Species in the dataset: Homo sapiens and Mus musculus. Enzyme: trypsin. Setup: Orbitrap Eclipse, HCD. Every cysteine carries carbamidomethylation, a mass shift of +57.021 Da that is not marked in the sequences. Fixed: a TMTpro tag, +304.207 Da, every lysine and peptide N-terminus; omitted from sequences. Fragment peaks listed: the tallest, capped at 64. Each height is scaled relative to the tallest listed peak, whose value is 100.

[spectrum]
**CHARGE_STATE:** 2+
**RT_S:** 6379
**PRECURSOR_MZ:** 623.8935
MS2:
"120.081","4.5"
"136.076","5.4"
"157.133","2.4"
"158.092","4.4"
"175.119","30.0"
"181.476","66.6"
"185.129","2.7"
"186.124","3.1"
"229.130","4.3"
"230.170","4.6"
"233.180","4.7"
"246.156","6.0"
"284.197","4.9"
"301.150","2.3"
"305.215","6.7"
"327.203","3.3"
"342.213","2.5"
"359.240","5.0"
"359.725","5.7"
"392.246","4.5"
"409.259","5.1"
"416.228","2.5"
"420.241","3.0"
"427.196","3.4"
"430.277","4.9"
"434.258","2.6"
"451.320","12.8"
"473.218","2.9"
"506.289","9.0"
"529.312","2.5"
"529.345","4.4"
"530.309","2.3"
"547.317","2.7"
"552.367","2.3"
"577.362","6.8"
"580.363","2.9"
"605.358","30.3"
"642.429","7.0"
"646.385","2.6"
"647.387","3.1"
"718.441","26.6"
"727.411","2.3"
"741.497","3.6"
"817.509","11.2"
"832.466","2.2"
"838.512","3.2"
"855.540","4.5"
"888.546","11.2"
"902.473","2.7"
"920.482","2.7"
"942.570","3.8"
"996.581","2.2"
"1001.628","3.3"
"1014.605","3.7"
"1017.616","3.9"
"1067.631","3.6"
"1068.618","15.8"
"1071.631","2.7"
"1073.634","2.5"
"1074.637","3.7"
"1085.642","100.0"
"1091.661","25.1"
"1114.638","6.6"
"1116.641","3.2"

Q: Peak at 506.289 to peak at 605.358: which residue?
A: The spacing of 99.069 matches valine (V), whose residue mass is 99.068.

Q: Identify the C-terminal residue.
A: Arginine [R].

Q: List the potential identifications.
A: SNVIVALAR (high, 99%)

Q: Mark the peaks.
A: {"175.119": "y1", "246.156": "y2", "359.240": "y3", "430.277": "y4", "529.345": "y5", "642.429": "y6", "741.497": "y7", "855.540": "y8", "392.246": "b1", "506.289": "b2", "605.358": "b3", "718.441": "b4", "817.509": "b5", "888.546": "b6", "1001.628": "b7", "158.092": "y1-NH3", "229.130": "y2-NH3", "342.213": "y3-NH3", "838.512": "y8-NH3", "577.362": "a3", "284.197": "IVA internal", "327.203": "NVI internal", "305.215": "whole tag"}